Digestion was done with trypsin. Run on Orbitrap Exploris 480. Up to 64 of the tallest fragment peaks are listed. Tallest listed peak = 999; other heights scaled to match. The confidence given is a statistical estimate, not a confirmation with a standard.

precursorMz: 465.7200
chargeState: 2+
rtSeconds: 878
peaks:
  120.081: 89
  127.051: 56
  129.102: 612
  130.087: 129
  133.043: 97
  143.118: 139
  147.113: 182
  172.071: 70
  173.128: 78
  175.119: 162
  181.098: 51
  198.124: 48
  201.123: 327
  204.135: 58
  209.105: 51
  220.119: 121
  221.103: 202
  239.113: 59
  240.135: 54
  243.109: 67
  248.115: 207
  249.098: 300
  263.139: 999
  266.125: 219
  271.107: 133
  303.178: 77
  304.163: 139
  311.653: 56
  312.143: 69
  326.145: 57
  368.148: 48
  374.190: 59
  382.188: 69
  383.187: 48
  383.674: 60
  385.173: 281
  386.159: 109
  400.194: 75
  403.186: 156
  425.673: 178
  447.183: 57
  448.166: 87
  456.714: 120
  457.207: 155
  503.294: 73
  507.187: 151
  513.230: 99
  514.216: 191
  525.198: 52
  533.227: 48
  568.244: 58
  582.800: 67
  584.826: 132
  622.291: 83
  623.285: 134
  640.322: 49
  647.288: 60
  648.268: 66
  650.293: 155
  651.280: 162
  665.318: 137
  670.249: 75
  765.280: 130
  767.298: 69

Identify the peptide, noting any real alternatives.
QHHQHPF
ID confidence: probable, 95%

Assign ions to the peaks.
120.081 [imm. F], 248.115 [b2-H2O], 249.098 [b2-NH3], 263.139 [y2], 266.125 [b2], 326.145 [b5-NH3++], 382.188 [y3-H2O], 383.187 [b6++], 385.173 [b3-H2O], 386.159 [b3-NH3], 400.194 [y3], 403.186 [b3], 456.714 [p-H2O++], 457.207 [p-NH3++], 513.230 [b4-H2O], 514.216 [b4-NH3], 650.293 [b5-H2O], 651.280 [b5-NH3], 665.318 [y5]

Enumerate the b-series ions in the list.
b2, b3 and b6.

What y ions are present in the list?
y2, y3 and y5.